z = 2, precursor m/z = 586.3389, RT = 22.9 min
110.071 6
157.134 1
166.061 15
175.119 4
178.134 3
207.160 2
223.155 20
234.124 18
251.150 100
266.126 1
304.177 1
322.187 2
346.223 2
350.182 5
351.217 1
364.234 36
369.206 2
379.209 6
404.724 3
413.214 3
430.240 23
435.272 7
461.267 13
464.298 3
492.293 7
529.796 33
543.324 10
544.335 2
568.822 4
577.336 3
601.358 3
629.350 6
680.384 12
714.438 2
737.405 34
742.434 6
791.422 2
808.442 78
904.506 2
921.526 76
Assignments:
- y1 +R, 175.119
- y4 +PAS, 430.240
- y5 +L, 543.324
- y6 +H, 680.384
- y7 +G, 737.405
- y7²⁺, 369.206
- y8 +A, 808.442
- y8²⁺, 404.724
- y9 +I, 921.526
- y9²⁺, 461.267
- y10²⁺ +H, 529.796
- b2 +LH, 251.150
- b3 +I, 364.234
- b4 +A, 435.272
- b5 +G, 492.293
- b6 +H, 629.350
- b7 +L, 742.434
- y4-NH3, 413.214
- y8-NH3, 791.422
- y9-NH3, 904.506
- b3-H2O, 346.223
- a2, 223.155
- a5, 464.298
- a6, 601.358
- a7, 714.438
- prec-H2O²⁺, 577.336
- internal-AGH, 266.126
- internal-HIA, 322.187
- internal-HIAG, 379.209
- Imm-H, 110.071
Potential peptides:
- LHIAGHLPASR (99%)
Modified residues: none | Bond coverage: 8 of 10

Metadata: Sample details: run type: standard. The technique used to fragment the peptides was HCD. No biological sample was used; the peptides were synthesised.